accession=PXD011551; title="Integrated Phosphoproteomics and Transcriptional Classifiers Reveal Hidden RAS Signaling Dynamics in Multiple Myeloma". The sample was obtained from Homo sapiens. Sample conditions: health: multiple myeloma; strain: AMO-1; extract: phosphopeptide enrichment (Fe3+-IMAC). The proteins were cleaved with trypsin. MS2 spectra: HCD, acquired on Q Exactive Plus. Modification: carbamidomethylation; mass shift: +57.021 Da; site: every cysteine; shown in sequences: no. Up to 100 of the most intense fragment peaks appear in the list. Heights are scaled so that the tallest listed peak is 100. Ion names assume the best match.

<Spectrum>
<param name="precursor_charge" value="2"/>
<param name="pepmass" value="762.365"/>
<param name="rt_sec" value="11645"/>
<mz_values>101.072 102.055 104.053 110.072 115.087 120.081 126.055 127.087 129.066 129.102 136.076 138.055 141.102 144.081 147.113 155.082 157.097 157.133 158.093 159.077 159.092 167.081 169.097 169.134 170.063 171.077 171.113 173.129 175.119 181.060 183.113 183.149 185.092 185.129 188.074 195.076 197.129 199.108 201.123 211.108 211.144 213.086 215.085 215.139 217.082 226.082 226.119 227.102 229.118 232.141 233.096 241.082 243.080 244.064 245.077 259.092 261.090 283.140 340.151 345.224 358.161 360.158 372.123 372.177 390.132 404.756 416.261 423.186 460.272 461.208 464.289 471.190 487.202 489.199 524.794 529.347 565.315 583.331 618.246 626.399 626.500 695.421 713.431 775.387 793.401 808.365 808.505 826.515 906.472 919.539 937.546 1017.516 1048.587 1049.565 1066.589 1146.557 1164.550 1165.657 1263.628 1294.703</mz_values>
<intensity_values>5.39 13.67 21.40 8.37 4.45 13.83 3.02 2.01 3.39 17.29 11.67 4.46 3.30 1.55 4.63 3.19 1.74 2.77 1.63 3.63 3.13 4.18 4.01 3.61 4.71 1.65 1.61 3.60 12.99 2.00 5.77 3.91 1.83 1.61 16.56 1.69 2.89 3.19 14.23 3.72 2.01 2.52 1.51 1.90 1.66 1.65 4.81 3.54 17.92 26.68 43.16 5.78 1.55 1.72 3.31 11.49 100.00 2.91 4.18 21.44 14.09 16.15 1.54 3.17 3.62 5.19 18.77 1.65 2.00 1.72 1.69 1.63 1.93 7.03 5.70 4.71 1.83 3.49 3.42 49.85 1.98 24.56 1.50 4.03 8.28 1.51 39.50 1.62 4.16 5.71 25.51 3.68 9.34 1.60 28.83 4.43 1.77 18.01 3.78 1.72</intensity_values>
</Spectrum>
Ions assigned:
102.06,E immonium
104.05,M immonium
157.13,internal LA-CO
158.09,y1-NH3
171.11,internal LG
175.12,y1
183.15,internal PL-CO
185.13,internal LA
201.12,internal EV-CO
211.11,internal EV-H2O
211.14,internal PL
229.12,internal EV
232.14,y2
233.10,a2
241.08,internal EE-H2O
243.08,b2-H2O
259.09,internal EE
261.09,b2
340.15,internal EVE-H2O
345.22,y3
358.16,internal EVE
360.16,b3
372.18,internal EEL
404.76,y8-H3PO4++
416.26,y4
461.21,a4
471.19,b4-H2O
487.20,internal EVEE
489.20,b4
529.35,y5
583.33,y11-H3PO4++
618.25,b5
626.40,y6
695.42,y7-H3PO4
775.39,y7-H2O
793.40,y7
808.51,y8-H3PO4
906.47,y8
937.55,y9-H3PO4
1017.52,y9-H2O
1066.59,y10-H3PO4
1146.56,y10-H2O
1165.66,y11-H3PO4
1263.63,y11
1294.70,y12-H3PO4
Plausible peptides: {"MEVEELS[Phospho]PLALGR": 0.99}
Modifications: phosphorylation on S7 | Elemental formula: C62H107N16O24PS | Monoisotopic mass: 1522.7102 Da | Explained intensity: 74% | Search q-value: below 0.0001 | Species: Homo sapiens | Precursor neutral mass: 1522.715 Da | Order taken from the database: M1-E2